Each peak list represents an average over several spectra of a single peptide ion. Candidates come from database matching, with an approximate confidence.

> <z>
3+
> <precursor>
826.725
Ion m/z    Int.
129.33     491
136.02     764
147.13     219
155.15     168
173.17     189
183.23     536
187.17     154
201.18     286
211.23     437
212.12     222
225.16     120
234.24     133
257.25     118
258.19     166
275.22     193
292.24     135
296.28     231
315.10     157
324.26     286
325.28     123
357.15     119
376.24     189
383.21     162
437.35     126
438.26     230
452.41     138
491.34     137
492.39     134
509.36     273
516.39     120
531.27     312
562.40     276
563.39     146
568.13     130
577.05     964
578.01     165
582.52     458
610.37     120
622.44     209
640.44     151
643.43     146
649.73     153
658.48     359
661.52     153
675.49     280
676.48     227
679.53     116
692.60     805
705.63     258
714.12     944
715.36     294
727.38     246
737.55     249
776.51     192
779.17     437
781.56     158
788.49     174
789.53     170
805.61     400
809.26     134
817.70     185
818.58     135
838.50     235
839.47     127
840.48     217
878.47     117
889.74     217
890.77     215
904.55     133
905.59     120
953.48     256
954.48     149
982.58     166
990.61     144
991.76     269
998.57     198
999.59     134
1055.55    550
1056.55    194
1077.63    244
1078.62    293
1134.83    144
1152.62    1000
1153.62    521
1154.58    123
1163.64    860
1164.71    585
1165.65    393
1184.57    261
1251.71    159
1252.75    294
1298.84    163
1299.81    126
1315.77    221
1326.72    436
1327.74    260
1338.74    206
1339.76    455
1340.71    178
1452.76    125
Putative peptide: PLIISHN[Deamidated]GASGDYPGC[Carbamidomethyl]TDLAYQK
ID confidence: 99%
Modifications: deamidation on N7 and carbamidomethylation on C16
Explained intensity: 46%
Stretches of unproven order: P1-L2, S5-H6, G8-A9, S10-D12
Assigned peaks:
immonium Y: 136.02
y1: 147.13
a2: 183.23
b2: 211.23
y2-18: 257.25
y2-17: 258.19
y2: 275.22
a3: 296.28
b3: 324.26
b4: 437.35
y3: 438.26
y4-18: 491.34
y4: 509.36
y10(2+): 577.05
b12(2+): 582.52
y5: 622.44
b6-18: 643.43
y11(2+): 658.48
b6: 661.52
y6: 737.55
b7: 776.51
y7: 838.50
y7 M+1: 839.47
b9: 904.55
y8: 998.57
y8 M+1: 999.59
y9: 1055.55
y9 M+1: 1056.55
y21(2+): 1134.83
y10: 1152.62
y10 M+1: 1153.62
b12: 1163.64
b12 M+1: 1164.71
y11: 1315.77
b13: 1326.72
b13 M+1: 1327.74

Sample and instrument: The biological source of the sample is Zea mays. These are HCD spectra. Fragment tolerance: 0.5 m/z.